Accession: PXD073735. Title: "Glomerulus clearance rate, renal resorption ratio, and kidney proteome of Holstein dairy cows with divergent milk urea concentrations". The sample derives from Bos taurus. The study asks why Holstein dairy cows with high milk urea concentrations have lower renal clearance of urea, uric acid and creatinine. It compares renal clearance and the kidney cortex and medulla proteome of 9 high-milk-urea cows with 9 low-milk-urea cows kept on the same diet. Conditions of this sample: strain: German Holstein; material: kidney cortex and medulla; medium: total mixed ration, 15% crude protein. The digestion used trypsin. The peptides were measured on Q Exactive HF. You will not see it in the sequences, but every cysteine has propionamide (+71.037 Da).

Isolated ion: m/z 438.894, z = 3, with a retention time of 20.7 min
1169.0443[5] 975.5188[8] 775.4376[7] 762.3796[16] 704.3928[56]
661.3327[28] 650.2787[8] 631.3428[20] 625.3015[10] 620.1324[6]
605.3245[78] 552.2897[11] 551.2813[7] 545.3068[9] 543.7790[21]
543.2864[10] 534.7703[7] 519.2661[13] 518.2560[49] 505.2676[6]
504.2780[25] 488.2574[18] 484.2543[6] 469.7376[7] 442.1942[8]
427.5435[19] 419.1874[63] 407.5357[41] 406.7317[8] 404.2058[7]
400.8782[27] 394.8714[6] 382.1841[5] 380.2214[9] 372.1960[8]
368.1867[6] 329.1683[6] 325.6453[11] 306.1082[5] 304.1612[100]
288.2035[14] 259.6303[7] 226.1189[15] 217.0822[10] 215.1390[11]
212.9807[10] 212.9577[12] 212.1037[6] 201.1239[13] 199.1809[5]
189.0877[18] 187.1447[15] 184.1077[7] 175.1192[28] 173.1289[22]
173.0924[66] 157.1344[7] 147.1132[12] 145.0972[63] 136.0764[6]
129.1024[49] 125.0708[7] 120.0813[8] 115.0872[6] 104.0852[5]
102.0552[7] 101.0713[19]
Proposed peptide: NPQTDKLVN[+0.9840]ER
Estimated confidence: almost certain, 99%
Modified residues: deamidation on N9; Molecular formula: C54H91N17O21; Monoisotopic mass: 1313.6575 Da; Explained intensity: 35%; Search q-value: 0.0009; Residues whose order the peaks leave open: T4-D5
Fragment assignments:
304.1612: y_2
419.1874: y_3
518.2560: y_4
175.1192: y_1
400.8782: y_10^3
543.7790: y_9-NH3^2
631.3428: y_5
101.0713: immonium Q
488.2574: y_8^2
552.2897: y_9^2
543.2864: y_9-H2O^2
380.2214: y_6^2
975.5188: y_8
442.1942: int(PQTD)
102.0552: immonium E
184.1077: a_2
259.6303: y_4^2
212.1037: b_2